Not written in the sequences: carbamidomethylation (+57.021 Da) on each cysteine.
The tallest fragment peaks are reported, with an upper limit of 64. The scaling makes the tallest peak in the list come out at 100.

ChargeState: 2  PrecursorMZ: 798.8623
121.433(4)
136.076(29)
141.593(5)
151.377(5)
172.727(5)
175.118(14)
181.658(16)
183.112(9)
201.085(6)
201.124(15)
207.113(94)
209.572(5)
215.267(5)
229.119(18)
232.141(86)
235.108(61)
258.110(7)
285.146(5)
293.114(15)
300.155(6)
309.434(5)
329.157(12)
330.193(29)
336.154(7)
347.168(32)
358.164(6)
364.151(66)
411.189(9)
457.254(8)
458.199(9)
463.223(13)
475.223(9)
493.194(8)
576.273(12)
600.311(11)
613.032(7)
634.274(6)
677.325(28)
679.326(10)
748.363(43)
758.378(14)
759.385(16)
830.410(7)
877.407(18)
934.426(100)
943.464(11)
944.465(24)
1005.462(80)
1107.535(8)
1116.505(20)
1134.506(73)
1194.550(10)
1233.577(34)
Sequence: AYEVEAGEATTQN[Deamidated]GR (prob. 0.99)
Modifications: deamidation on N13
Elemental formula: C65H101N19O28
Calculated monoisotopic mass: 1595.7063 Da
Precursor error: +2.3 ppm
Explained intensity: 79%
Bond coverage: 13 of 14
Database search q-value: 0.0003
Order not fixed by the main ion series: A1-Y2
Fragment annotation:
121.433(4) unassigned
136.076(29) imm(Y)
141.593(5) unassigned
151.377(5) unassigned
172.727(5) unassigned
175.118(14) y1
181.658(16) unassigned
183.112(9) unassigned
201.085(6) internal-EA
201.124(15) internal-EV-CO
207.113(94) a2
209.572(5) unassigned
215.267(5) unassigned
229.119(18) internal-EV
232.141(86) y2
235.108(61) b2
258.110(7) internal-EAG
285.146(5) unassigned
293.114(15) internal-YE
300.155(6) internal-VEA
309.434(5) unassigned
329.157(12) y3-H2O
330.193(29) unassigned
336.154(7) a3
347.168(32) y3
358.164(6) internal-EVE
364.151(66) b3
411.189(9) unassigned
457.254(8) unassigned
458.199(9) y4-NH3
463.223(13) b4
475.223(9) y4
493.194(8) unassigned
576.273(12) y5
600.311(11) unassigned
613.032(7) unassigned
634.274(6) unassigned
677.325(28) y6
679.326(10) unassigned
748.363(43) y7
758.378(14) unassigned
759.385(16) unassigned
830.410(7) unassigned
877.407(18) y8
934.426(100) y9
943.464(11) unassigned
944.465(24) unassigned
1005.462(80) y10
1107.535(8) unassigned
1116.505(20) y11-H2O
1134.506(73) y11
1194.550(10) unassigned
1233.577(34) y12

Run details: This one is from Mycobacterium tuberculosis H37Rv. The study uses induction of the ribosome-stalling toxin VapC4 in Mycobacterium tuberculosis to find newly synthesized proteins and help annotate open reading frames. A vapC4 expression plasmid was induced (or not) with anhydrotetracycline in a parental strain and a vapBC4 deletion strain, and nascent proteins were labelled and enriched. Protease used: trypsin. Which instrument? Orbitrap Eclipse.